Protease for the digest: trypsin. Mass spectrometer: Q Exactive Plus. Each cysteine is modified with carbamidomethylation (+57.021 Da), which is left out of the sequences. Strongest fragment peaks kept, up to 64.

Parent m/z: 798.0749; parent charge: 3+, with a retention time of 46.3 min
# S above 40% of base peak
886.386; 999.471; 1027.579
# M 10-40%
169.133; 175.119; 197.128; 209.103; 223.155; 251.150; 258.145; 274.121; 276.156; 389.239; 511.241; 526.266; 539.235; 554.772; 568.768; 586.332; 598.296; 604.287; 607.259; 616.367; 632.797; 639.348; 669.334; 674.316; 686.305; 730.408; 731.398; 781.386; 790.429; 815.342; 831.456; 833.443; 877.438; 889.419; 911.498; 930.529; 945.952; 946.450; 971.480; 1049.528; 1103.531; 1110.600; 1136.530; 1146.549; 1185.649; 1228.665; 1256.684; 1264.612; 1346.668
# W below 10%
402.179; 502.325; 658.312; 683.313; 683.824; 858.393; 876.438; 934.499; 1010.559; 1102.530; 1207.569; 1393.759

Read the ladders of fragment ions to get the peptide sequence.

From precursor m/z 798.0749 and charge 3+, the neutral mass comes to 2391.203 Da.

Series: y; read from: C-terminus; start: water plus a proton (19.018):
y2 276.156: +257.138 = a gap that may be E + K, or R + T (this step gives no order)
y3 389.239: +113.083 = L/I
y4 502.325: +113.086 = L/I
y5 616.367: +114.042 = N
y6 730.408: +114.041 = N
y7 831.456: +101.048 = T
y8 930.529: +99.073 = V
y9 1027.579: +97.050 = P
y11 1185.649: +158.070 = a gap that may be A + S, or G + T (this step gives no order)
y12 1256.684: +71.035 = A
Subtracting the last y ion from MH+: 1135.53 = a gap that this step does not resolve

b ions, from the N-terminus, starting at a proton (1.007):
b2 274.121: +273.114 = a gap that may be C(+57.02) + L/I, or S + W (this step gives no order)
b3 402.179: +128.058 = Q
b4 539.235: +137.056 = H
b5 686.305: +147.070 = F
b6 815.342: +129.037 = E
b7 886.386: +71.044 = A
b8 999.471: +113.085 = L/I
b9 1136.530: +137.059 = H
b10 1207.569: +71.039 = A

What the steps support is <273.114>QHFEALHA<158.070>PVTNNLL<257.138>; they leave the rest open. I and L are not distinguished.

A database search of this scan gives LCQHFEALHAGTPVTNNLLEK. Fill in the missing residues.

LC(cam) accounts for the 273.114 gap (calc. 273.115).
GT accounts for the 158.070 gap (calc. 158.069).
EK accounts for the 257.138 gap (calc. 257.138).
Whole peptide: calculated 2391.201 Da, measured 2391.203.

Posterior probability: 0.99
Fragment ions: b8 = 999.471, y9 = 1027.579, b7 = 886.386, y11 = 1185.649, y2-H2O = 258.145, y7 = 831.456, y12 = 1256.684, b2 = 274.121, b9++ = 568.768, internal LH = 251.150, y3 = 389.239, b6 = 815.342, y5 = 616.367, b17++ M+1 = 946.450, y2 = 276.156, b4 = 539.235, internal PV-CO = 169.133, b5 = 686.305, b11++ = 632.797, b12-H2O++ = 674.316, internal PVTNNL = 639.348, internal LH-CO = 223.155, b17++ = 945.952, a8 = 971.480, a4 = 511.241, b10++ = 604.287, b14++ = 781.386, internal PVTNN = 526.266, internal HA = 209.103, y6 = 730.408, b9 = 1136.530, y8 = 930.529, internal PV = 197.128, b3 = 402.179, a5 = 658.312, b10 = 1207.569, y4 = 502.325, a7 = 858.393, y9-NH3 = 1010.559